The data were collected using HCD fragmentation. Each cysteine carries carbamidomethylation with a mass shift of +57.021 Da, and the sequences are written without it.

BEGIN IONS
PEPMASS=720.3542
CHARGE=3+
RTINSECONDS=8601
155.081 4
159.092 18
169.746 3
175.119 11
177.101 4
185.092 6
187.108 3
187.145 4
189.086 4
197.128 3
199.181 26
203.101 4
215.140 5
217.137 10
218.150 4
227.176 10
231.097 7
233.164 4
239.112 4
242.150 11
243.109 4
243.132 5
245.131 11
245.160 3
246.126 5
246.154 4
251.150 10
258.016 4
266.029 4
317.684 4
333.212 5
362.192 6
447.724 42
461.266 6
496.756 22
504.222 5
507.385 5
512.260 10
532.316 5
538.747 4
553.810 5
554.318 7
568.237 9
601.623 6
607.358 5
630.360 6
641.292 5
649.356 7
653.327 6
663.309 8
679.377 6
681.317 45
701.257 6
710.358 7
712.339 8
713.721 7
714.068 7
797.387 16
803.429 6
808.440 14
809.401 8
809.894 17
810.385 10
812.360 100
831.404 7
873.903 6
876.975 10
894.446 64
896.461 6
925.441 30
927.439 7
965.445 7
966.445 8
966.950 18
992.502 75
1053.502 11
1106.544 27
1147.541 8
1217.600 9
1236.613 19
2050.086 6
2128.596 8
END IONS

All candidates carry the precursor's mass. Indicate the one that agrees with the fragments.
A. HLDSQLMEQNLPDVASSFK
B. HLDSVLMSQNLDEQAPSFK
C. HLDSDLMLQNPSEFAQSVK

HLDSDLMLQNPSEFAQSVK, labeled C.

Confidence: almost certain, 99%
Ion assignments: y3 = 333.212 | y4 = 461.266 | y6 = 679.377 | y9 = 992.502 | y9^2+ = 496.756 | y10 = 1106.544 | b2 = 251.150 | b5 = 568.237 | b6 = 681.317 | b7 = 812.360 | b8 = 925.441 | b9 = 1053.502 | b6-H2O = 663.309 | a6 = 653.327